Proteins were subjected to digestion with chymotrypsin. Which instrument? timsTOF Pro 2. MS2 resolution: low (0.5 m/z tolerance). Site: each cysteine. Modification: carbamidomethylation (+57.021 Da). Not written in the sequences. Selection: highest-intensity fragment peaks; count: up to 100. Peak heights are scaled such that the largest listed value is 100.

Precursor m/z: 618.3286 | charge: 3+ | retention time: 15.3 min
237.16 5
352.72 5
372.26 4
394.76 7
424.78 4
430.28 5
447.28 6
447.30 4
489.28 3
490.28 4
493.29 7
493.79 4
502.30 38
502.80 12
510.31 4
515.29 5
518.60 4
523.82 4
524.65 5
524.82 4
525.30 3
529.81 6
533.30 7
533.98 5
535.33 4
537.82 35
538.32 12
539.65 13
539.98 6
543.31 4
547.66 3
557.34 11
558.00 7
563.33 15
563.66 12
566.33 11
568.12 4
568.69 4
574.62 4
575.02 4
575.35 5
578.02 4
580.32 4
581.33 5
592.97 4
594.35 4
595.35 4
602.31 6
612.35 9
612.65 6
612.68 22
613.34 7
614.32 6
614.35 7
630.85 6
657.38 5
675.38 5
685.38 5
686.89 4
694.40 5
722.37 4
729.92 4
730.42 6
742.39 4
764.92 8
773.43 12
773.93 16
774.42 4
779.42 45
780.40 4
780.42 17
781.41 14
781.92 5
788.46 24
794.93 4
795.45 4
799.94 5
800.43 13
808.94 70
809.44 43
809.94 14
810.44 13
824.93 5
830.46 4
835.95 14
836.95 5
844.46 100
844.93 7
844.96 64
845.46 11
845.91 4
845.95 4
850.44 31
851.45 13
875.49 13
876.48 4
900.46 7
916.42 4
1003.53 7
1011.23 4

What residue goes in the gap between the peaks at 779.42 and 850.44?
The spacing comes out at 71.02. That corresponds to alanine (A), residue mass 71.04.

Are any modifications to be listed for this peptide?
None to report.

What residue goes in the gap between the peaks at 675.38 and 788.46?
Taking the difference yields 113.08, in agreement with leucine or isoleucine (L/I), residue mass 113.08.

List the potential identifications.
KKTSETLSQAGQKASAAF
Certainty: 0.99
Also possible: none in contention

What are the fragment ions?
237.16  y2
594.35  y6
722.37  y7
779.42  y8
850.44  y9
675.38  b6
788.46  b7
875.49  b8
1003.53  b9
502.30  b9^2
537.82  b10^2
566.33  b11^2
773.43  b15^2
808.94  b16^2
539.65  b16^3
844.46  b17^2
563.33  b17^3
557.34  b5-17 or b11-18^2
612.68  precursor-18^3
780.40  y8 M+1
851.45  y9 M+1
876.48  b8 M+1